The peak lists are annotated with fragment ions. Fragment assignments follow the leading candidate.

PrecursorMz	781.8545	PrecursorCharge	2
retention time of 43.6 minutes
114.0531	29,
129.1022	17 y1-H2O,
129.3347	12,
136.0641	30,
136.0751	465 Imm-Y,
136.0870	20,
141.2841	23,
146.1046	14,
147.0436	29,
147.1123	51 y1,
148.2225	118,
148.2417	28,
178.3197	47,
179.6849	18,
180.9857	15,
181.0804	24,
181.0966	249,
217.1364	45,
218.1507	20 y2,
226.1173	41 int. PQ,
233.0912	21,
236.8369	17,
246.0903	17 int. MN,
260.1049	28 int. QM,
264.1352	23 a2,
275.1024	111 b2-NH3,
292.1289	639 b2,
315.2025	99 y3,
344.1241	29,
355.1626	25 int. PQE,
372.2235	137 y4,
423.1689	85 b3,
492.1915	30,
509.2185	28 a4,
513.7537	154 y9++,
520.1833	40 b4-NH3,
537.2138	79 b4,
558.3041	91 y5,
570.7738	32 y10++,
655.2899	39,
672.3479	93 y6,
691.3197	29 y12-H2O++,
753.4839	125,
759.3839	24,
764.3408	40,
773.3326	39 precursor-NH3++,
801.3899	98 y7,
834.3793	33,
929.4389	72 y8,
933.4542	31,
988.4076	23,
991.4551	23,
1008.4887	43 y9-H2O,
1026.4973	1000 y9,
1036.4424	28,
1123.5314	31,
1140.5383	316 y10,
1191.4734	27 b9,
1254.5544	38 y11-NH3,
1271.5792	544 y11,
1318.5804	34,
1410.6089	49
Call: YQMNPQENWGPAK
Estimated confidence: 0.99
PTMs: none | Formula: C69H99N19O21S | Error: -2.5 ppm | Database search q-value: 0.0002 | Observed mass: 1561.694 Da | Stretches of unproven order: Y1-Q2

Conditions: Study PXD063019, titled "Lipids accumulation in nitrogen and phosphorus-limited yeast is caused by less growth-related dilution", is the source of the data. The study covers Yarrowia lipolytica and Rhodotorula toruloides. Conditions of this sample: strain: IFO0880; material: cells; method: label-free data-dependent acquisition, Orbitrap Fusion Lumos. The digest was prepared with trypsin. Fragmentation | HCD.